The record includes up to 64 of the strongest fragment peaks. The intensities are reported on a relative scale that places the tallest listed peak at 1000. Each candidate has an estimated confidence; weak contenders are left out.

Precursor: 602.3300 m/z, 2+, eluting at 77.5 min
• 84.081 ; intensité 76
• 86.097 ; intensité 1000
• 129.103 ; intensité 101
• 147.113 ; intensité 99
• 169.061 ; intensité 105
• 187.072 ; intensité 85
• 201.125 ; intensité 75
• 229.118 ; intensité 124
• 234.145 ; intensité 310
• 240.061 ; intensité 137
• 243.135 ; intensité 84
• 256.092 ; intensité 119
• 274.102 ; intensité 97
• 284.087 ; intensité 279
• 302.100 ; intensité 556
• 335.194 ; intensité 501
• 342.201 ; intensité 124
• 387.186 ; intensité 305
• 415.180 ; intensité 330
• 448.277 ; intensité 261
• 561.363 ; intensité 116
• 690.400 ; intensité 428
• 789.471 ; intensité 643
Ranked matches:
- [+27.9949]-TGDIVEILTSK: 75%
- T[+27.9949]GDIVEILTSK: 10%
The peaks do not settle the modification site.
From protein: GTP pyrophosphokinase (relA, O54408) | Position in protein: 445-455 | Observed mass: 1202.645 Da
What each peak is, assuming the first: 84.081 is imm(K-17), 86.097 is imm(L/I), 129.103 is y1-18, 147.113 is y1, 169.061 is b2-18, 187.072 is b2, 201.125 is int. DI-28, 229.118 is int. DI, 234.145 is y2, 243.135 is int. EI, 274.102 is a3, 284.087 is b3-18, 302.100 is b3, 335.194 is y3, 342.201 is int. IVE, 387.186 is a4, 415.180 is b4, 448.277 is y4, 561.363 is y5, 690.400 is y6, 789.471 is y7

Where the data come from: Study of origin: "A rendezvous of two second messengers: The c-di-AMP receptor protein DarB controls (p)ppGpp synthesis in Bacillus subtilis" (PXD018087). Species of origin: Bacillus subtilis subsp. subtilis str. 168. Digestion: trypsin. Fragmented by HCD.